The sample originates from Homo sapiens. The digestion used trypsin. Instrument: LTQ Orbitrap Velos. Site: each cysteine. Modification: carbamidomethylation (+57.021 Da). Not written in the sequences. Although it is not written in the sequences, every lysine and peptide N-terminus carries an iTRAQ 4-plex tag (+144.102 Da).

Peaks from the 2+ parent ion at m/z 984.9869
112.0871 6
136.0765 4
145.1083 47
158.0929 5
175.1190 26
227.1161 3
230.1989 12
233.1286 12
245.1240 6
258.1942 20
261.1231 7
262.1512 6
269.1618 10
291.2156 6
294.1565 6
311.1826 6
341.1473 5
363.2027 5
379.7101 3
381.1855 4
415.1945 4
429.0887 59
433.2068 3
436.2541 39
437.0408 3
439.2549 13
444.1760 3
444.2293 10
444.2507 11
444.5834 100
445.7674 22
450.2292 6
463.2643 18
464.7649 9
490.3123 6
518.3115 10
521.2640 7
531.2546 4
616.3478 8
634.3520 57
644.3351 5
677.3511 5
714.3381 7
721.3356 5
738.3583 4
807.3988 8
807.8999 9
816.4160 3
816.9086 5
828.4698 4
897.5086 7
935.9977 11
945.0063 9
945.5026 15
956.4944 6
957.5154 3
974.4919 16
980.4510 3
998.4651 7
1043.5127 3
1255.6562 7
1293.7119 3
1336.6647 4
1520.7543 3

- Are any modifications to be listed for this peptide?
  Yes. Modification(s): phosphorylation on S7.

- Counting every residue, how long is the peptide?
  The peptide is 16 residues long.

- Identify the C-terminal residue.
  R, arginine.

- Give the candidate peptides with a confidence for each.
  IPYPGRS(ph)PQDLASTSR [99%]

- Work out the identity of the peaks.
  imm. R-NH3 (112.09), imm. Y (136.08), cleaved tag (145.11), y1-NH3 (158.09), y1 (175.12), a1 (230.20), y2-NH3 (245.12), b1 (258.19), y2 (262.15), internal PGR (311.18), internal PQD (341.15), y3 (363.20), internal PYPG (415.19), y4-NH3 (433.21), y4 (450.23), a3 (490.31), b3 (518.31), y5 (521.26), y6-H2O (616.35), y6 (634.35), y13-H3PO4²⁺ (677.35), y15-H3PO4²⁺ (807.40), y15-H3PO4²⁺ M+1 (807.90), b6 (828.47), b7-H3PO4 (897.51), parent-H3PO4²⁺ (936.00), y9-H2O (956.49), y9 (974.49), y10-H3PO4 (1043.51)

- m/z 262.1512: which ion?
  At m/z 262.1512: y2, corresponding to the last 2 residues (SR), charge 1+.

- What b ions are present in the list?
  b1, b3 and b6.